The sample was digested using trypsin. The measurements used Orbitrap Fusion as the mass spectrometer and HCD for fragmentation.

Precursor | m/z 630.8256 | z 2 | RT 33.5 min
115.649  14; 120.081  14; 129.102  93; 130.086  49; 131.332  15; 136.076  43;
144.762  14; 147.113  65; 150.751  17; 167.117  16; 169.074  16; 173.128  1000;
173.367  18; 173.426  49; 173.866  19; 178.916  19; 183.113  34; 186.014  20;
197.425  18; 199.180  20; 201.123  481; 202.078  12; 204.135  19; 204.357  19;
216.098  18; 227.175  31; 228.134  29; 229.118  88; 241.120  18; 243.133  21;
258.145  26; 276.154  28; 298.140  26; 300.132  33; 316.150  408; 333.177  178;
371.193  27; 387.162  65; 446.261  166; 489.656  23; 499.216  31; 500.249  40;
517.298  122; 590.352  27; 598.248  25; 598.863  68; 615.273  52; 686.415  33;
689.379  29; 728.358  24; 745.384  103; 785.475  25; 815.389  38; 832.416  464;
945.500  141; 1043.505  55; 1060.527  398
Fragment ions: 129.102 y1-H2O | 130.086 y1-NH3 | 147.113 y1 | 173.128 a2 | 183.113 b2-H2O | 201.123 b2 | 229.118 int(LD) | 258.145 y2-H2O | 276.154 y2 | 298.140 b3-H2O | 300.132 int(NNA) | 316.150 b3 | 333.177 y3 | 371.193 int(ALGE) | 387.162 int(SNNA) | 446.261 y4 | 517.298 y5 | 728.358 y7-NH3 | 745.384 y7 | 815.389 b8 | 832.416 y8 | 945.500 y9 | 1043.505 y10-NH3 | 1060.527 y10
Possible sequences:
- SLDLSNNALGEK, probability 99%
PTMs: none; Chemical formula: C52H89N15O21; Bonds covered: 9 of 11; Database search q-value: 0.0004